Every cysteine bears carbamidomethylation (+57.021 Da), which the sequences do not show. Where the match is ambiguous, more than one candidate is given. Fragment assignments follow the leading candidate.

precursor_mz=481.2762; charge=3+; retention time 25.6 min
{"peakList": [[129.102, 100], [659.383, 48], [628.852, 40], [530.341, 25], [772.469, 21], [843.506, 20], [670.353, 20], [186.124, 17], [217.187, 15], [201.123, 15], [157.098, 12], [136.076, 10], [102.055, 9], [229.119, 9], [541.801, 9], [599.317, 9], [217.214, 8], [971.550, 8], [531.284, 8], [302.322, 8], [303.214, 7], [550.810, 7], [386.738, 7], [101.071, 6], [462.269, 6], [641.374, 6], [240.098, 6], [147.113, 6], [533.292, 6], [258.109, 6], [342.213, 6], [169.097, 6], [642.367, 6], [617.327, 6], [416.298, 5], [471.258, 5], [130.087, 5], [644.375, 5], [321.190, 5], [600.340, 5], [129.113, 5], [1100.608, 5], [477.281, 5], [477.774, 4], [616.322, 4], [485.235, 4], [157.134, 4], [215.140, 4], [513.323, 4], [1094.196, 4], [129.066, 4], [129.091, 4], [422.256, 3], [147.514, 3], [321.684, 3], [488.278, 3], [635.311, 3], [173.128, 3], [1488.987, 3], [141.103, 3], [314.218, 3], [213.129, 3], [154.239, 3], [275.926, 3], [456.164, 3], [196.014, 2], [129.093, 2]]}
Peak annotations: {"129.10": "y1-H2O", "659.38": "y5", "628.85": "y11++", "530.34": "y4", "772.47": "y6", "843.51": "y7", "670.35": "b7", "186.12": "b2", "201.12": "int. VE-CO", "157.10": "int. GV", "102.06": "immonium E", "229.12": "int. VE", "541.80": "y9-H2O++", "599.32": "b6", "303.21": "y2", "550.81": "y9++", "386.74": "y6++", "101.07": "immonium Q", "462.27": "y12+++", "641.37": "y5-H2O", "240.10": "int. EQ-H2O", "147.11": "y1", "258.11": "int. EQ", "342.21": "b4", "169.10": "b2-NH3", "416.30": "y3", "471.26": "b5", "130.09": "y1-NH3", "321.19": "y5-H2O++", "600.34": "y10++", "129.11": "immonium R", "1100.61": "y9", "477.28": "y8-H2O++", "477.77": "y8-NH3++", "422.26": "y7++", "321.68": "y5-NH3++", "314.22": "a4"}
Ranked matches:
  GKGVEQALENIRK | firm, 99%
Modifications: none
Formula: C61H108N20O20
Calculated monoisotopic mass: 1440.8049 Da
Matched intensity: 77%
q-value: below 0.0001
Source protein: phosphopyruvate hydratase (QR46_0277, A0A132P053)
Position in protein: 63-75
Taxon: Giardia duodenalis
Measured neutral mass: 1440.807 Da

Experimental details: Taxonomy: Giardia duodenalis assemblage B. Sample details: strain: WBC6; material: trophozoites; genotype: wild type (untransfected); medium: modified TYI-S-33. The peptides come from proteins digested with trypsin. Spectra from Q Exactive HF, fragmentation method HCD.